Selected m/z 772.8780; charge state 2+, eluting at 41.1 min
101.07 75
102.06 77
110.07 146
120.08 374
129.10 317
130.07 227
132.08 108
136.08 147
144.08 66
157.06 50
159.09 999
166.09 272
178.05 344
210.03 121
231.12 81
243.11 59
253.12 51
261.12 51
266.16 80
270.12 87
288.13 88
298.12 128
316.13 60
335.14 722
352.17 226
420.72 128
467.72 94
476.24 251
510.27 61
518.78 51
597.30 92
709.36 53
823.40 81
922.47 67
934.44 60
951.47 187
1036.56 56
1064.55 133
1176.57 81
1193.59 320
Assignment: KHSLNENQIEWF (0.99)
Chemical formula: C70H101N19O21 | Monoisotopic mass: 1543.7419 Da | Precursor error: -0.3 ppm | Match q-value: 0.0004 | Precursor neutral mass: 1543.741 Da
What each peak is:
  159.09 imm W
  120.08 imm F
  1193.59 b_10
  166.09 y_1
  476.24 b_8^2
  352.17 y_2
  951.47 b_8
  110.07 imm H
  1064.55 b_9
  298.12 internal EW-H2O
  467.72 b_8-NH3^2
  597.30 b_10^2
  288.13 internal EW-CO
  1176.57 b_10-NH3
  823.40 b_7
  266.16 b_2
  102.06 imm E
  101.07 imm Q
  316.13 internal EW
  934.44 b_8-NH3
  243.11 internal NQ
  1036.56 a_9
  709.36 b_6

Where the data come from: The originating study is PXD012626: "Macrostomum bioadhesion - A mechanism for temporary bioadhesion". The sample derives from Macrostomum lignano. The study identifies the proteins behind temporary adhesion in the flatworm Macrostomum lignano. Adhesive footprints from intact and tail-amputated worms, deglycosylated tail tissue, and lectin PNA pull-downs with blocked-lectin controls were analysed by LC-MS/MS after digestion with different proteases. Sample conditions: strain: DV1; material: tail tissue; extract: deglycosylated. Digestion was done with Lys-N. Instrument = Q Exactive; fragmentation = HCD.